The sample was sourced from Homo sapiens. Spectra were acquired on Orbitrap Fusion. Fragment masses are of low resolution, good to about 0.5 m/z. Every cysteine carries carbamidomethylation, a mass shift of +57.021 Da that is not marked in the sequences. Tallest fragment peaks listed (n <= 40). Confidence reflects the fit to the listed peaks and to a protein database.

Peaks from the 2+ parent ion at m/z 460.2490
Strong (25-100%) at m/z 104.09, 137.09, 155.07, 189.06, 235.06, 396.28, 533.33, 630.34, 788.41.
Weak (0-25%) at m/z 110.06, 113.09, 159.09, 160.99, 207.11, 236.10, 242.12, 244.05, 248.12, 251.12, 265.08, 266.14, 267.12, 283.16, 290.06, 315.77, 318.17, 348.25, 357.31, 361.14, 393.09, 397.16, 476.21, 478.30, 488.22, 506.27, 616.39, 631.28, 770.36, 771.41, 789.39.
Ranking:
#1 MGTPHLQK(+8.01) (0.99)
Mods: a heavy SILAC label on K8; Formula: C33[13C]6H66N10[15N]2O11S; Theoretical neutral mass: 918.4837 Da; Precursor error: -0.2 ppm; Neutral mass: 918.483 Da
Fragment annotation: 110.06: imm H, 137.09: y1-H2O, 155.07: y1, 160.99: a2, 189.06: b2, 265.08: y2-H2O, 266.14: y2-NH3, 283.16: y2, 290.06: b3, 315.77: y5++, 396.28: y3, 397.16: y3 isotope, 506.27: b5-H2O, 533.33: y4, 630.34: y5, 631.28: y5 isotope, 770.36: y7-H2O, 788.41: y7, 789.39: y7 isotope